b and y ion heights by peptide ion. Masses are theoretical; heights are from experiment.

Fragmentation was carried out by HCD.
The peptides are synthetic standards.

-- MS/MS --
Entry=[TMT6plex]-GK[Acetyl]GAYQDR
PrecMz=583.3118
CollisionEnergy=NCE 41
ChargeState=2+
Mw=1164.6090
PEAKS
175.1190 1.00 = y1
287.1917 0.09 = b1
290.1459 0.09 = y2
293.1815 0.04 = b4++
457.2972 0.10 = b2
514.3187 0.34 = b3
585.3558 0.66 = b4
652.3049 0.06 = y5
709.3264 0.09 = y6
748.4191 0.29 = b5
876.4777 0.08 = b6
991.5046 0.28 = b7

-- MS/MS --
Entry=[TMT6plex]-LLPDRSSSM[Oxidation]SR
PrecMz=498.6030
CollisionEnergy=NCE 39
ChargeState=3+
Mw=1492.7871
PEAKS
175.1190 0.63 = y1
262.1510 0.17 = y2
343.2543 0.55 = b1
409.1864 0.01 = y3
412.7632 0.29 = b5++
413.6954 0.32 = y7++
456.2792 0.06 = b6++
456.3383 1.00 = b2
496.2184 0.06 = y4
499.7953 0.08 = b7++
519.7353 0.03 = y9++
543.3113 0.22 = b8++
576.2773 0.03 = y10++
583.2504 0.06 = y5
616.8290 0.06 = b9++
660.3450 0.06 = b10++
668.4180 0.42 = b4
670.2825 0.06 = y6

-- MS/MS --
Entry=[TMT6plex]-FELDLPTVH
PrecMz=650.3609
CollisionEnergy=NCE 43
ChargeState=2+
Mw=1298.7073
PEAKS
156.0768 0.50 = y1
255.1452 0.05 = y2
377.2386 0.05 = b1
453.2456 0.02 = y4
506.2812 0.17 = b2
619.3653 0.08 = b3
734.3922 1.00 = b4
847.4763 0.20 = b5
944.5291 0.04 = b6
1045.5768 0.03 = b7

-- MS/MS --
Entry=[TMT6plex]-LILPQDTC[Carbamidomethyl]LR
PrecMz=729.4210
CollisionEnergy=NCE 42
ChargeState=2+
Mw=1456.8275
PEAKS
175.1190 0.38 = y1
288.2030 0.08 = y2
343.2543 1.00 = b1
445.2134 0.01 = y7++
448.2337 0.05 = y3
456.3383 0.66 = b2
549.2814 0.52 = y4
569.4224 0.44 = b3
664.3083 0.04 = y5
792.3669 0.02 = y6
794.5338 0.02 = b5
889.4196 0.19 = y7
909.5607 0.04 = b6
1002.5037 0.07 = y8
1115.5878 0.07 = y9
1283.7230 0.01 = b9

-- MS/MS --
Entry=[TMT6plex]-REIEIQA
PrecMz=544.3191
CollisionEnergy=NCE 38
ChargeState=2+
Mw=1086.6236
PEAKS
218.1135 0.09 = y2
331.1976 0.01 = y3
379.2239 1.00 = b4++
386.2713 0.04 = b1
435.7660 0.23 = b5++
499.7953 0.48 = b6++
515.3139 0.04 = b2
628.3979 0.03 = b3
757.4406 0.39 = b4
870.5247 0.11 = b5

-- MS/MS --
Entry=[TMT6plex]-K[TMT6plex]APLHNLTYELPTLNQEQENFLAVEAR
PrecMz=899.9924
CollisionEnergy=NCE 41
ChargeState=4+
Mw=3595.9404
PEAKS
175.1190 0.27 = y1
246.1561 0.41 = y2
294.2177 0.01 = b1++
329.7362 0.05 = b2++
335.8918 0.03 = b5+++
373.9062 0.18 = b6+++
375.1987 0.26 = y3
378.2626 0.02 = b3++
411.6008 0.07 = b7+++
434.8047 0.18 = b4++
445.2834 0.08 = b8+++
474.2671 0.14 = y4
499.6378 0.04 = b9+++
503.3341 0.53 = b5++
542.6520 0.12 = b10+++
545.3042 0.29 = y5
560.3556 1.00 = b6++
580.3467 0.02 = b11+++
587.4281 0.14 = b1
616.8976 0.56 = b7++
667.4214 0.44 = b8++
748.9531 0.22 = b9++
755.5180 0.01 = b3
805.4567 0.16 = y7
813.4744 0.91 = b10++
868.6021 0.13 = b4
870.0164 0.25 = b11++
918.5428 0.02 = b12++
919.4996 0.21 = y8
969.0667 0.02 = b13++
1005.6609 0.06 = b5
1048.5422 0.14 = y9
1119.7039 0.04 = b6
1176.6007 0.15 = y10
1305.6433 0.10 = y11
1433.7019 0.02 = y12
1547.7449 0.03 = y13
1625.9415 0.01 = b10

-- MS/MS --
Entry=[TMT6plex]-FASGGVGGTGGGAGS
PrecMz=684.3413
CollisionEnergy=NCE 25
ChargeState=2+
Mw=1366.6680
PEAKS
106.0499 0.03 = y1
163.0713 0.13 = y2
234.1084 0.07 = y3
291.1299 0.10 = y4
348.1514 0.12 = y5
377.2386 0.06 = b1
405.1729 0.23 = y6
448.2757 0.12 = b2
506.2205 0.07 = y7
535.3077 0.10 = b3
563.2420 0.11 = y8
592.3292 0.08 = b4
620.2634 0.17 = y9
649.3507 0.19 = b5
748.4191 1.00 = b6
805.4406 0.37 = b7
862.4620 0.29 = b8
963.5097 0.35 = b9
1020.5312 0.17 = b10
1077.5526 0.19 = b11
1134.5741 0.19 = b12
1205.6112 0.07 = b13